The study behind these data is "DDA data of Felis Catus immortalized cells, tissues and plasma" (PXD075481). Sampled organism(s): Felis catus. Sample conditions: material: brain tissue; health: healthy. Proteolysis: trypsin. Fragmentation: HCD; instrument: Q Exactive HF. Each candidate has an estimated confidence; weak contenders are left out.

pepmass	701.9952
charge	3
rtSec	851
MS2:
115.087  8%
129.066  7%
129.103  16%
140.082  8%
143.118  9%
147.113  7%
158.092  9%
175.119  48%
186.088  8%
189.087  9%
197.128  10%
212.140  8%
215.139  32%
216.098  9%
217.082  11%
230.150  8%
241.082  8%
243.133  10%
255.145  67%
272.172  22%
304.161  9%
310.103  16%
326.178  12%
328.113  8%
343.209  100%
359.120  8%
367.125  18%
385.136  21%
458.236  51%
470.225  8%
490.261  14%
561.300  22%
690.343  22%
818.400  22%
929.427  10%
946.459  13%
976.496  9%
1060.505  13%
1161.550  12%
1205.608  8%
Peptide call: (pyro)-QESGISEGQGTAGEEEEKKK
Confidence in the match: 0.90
Lower-ranked matches: none found
Elemental formula: C85H138N24O38 | Monoisotopic mass: 2102.9604 Da | Error: +1.6 ppm | Intensity explained: 16% | From protein: Density-regulated protein (CZIB, A0ABI7YPF8) | Stretches of unproven order: Q1-E2, I5-Q9, G10-A12, G13-K19
Fragment assignments:
129.103: y1-H2O
147.113: y1
241.082: b2
310.103: b3-H2O
328.113: b3
367.125: b4-H2O
385.136: b4
976.496: y8
1205.608: y11
Probable co-eluting peptide: ELTNQQEASVER [z=2] - y1 175.119, b2 243.133, y2 304.161, y4 490.261, y5 561.300, y6 690.343, y7 818.400, y8 946.459, y9 1060.505, y10 1161.550